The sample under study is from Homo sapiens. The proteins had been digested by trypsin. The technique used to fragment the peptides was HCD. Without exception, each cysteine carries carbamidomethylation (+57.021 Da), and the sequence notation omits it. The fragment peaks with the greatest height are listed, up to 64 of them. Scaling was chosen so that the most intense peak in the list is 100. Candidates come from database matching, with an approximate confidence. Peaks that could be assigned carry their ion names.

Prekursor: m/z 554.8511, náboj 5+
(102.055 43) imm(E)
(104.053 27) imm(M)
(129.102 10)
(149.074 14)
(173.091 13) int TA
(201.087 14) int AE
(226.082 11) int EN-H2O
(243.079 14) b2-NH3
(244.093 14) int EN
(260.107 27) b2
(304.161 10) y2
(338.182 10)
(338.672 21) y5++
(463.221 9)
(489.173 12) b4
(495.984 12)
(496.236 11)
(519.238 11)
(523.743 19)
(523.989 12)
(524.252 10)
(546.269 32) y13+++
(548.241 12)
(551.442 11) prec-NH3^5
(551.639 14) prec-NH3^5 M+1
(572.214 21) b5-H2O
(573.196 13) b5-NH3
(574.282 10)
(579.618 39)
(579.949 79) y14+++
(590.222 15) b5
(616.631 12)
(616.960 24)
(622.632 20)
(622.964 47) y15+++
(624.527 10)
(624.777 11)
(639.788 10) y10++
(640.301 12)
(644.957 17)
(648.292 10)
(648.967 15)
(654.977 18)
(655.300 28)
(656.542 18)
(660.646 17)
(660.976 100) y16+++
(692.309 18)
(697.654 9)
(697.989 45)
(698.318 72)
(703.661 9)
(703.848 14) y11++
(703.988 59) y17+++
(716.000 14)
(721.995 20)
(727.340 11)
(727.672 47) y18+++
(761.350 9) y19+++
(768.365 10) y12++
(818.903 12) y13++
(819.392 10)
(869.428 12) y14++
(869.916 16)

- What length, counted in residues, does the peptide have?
  The peptide has 23 residues.

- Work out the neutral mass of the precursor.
  Evaluating 5 × (m/z − 1.00728) gives 2769.219 Da.

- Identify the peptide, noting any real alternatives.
  MQNDTAENETTEKEEKSESRQ[Deamidated]ER [firm, 98%]

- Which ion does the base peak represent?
  m/z 660.976 is due to y16+++, that is, the last 16 residues (NETTEKEEKSESRQER), charge 3+.

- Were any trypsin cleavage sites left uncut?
  Missed cleavage count: 3; located after K13, K16 and R20.

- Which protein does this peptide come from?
  Caldesmon (CALD1, Q05682), residues 137 to 159.

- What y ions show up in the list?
  y2, y5, y10, y11, y12, y13, y14, y15, y16, y17, y18 and y19.